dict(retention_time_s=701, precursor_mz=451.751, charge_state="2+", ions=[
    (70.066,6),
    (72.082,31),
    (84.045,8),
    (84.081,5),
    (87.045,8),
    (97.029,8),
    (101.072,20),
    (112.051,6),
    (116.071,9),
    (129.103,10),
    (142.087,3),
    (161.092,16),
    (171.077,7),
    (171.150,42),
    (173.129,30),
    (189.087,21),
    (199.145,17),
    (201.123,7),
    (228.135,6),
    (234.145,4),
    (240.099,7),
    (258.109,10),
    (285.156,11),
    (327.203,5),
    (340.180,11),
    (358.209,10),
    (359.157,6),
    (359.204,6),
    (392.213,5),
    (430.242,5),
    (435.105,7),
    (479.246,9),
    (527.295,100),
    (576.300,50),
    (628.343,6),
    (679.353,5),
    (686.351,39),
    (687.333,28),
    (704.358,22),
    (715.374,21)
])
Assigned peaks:
70.066,imm(P)
72.082,imm(V)
84.045,imm(Q-NH3)
84.081,imm(K-NH3)
101.072,imm(Q)
129.103,y1-H2O
161.092,int TS-CO
171.077,int TS-H2O
171.150,a2
189.087,int TS
199.145,b2
228.135,int VQ
234.145,y2
327.203,b3
392.213,y4
479.246,y5
576.300,y6
686.351,y7-H2O
687.333,y7-NH3
704.358,y7
Match: VVQPSGTSK
Probability: 0.99
Other contenders: -
Modifications: none | Calculated mass: 901.4869 Da | Bonds covered: 5 of 8 | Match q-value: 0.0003 | Protein's organism: Homo sapiens | Stretches of unproven order: G6-T7, S8-K9

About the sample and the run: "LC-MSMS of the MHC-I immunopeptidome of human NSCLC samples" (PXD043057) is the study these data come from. This one is from Homo sapiens. Recorded for this sample: material: lung tumor tissue; clinical group: non-small cell lung carcinoma; extract: MHC class I immunoprecipitation (W6/32), eluted peptides. Enzyme field: none; sample not digested. The instrument in this experiment was orbitrap.